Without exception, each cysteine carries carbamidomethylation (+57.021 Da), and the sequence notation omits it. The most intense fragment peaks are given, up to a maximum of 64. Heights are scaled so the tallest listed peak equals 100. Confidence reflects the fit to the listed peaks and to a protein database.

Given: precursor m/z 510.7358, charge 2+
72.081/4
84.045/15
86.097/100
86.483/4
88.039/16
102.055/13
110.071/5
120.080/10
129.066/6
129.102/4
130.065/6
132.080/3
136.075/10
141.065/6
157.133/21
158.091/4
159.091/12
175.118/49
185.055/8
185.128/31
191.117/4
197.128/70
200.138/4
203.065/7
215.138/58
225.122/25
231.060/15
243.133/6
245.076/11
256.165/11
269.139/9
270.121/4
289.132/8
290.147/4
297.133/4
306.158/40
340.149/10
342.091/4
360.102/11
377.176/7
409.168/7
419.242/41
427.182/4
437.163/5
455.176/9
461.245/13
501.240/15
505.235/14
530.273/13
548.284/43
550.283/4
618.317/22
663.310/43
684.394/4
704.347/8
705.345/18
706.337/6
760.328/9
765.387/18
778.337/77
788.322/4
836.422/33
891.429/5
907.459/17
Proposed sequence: ELDDELMR
Posterior probability: 99%
Formula: C41H69N11O17S
Calculated monoisotopic mass: 1019.4594 Da
Intensity explained: 59%
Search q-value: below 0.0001
Protein: Ketimine reductase mu-crystallin (Crym, O54983)
Residues: 234-241
Organism: Mus musculus
Fragment assignments: {"immonium L/I": 86.097, "y6": 778.337, "a2": 215.138, "y1": 175.118, "y5": 663.310, "y4": 548.284, "y3": 419.242, "y2": 306.158, "b2-H2O": 225.122, "immonium D": 88.039, "internal-DD": 231.060, "immonium E-H2O": 84.045, "y4-H2O": 530.273, "a1": 102.055, "internal-DDE": 360.102, "internal-DE": 245.076, "b3-H2O": 340.149, "y6-H2O": 760.328, "b4-H2O": 455.176, "y2-NH3": 289.132, "internal-DD-CO": 203.065, "b2": 243.133, "y7": 891.429, "y1-NH3": 158.091, "internal-DDE-H2O": 342.091}

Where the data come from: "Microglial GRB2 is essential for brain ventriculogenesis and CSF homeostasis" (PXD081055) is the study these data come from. Species: Mus musculus. Sample conditions: material: whole brain; genotype: wild type (Grb2 fl/fl control). The sample was digested using trypsin. Fragment spectra were generated by HCD and measured on Q Exactive Plus.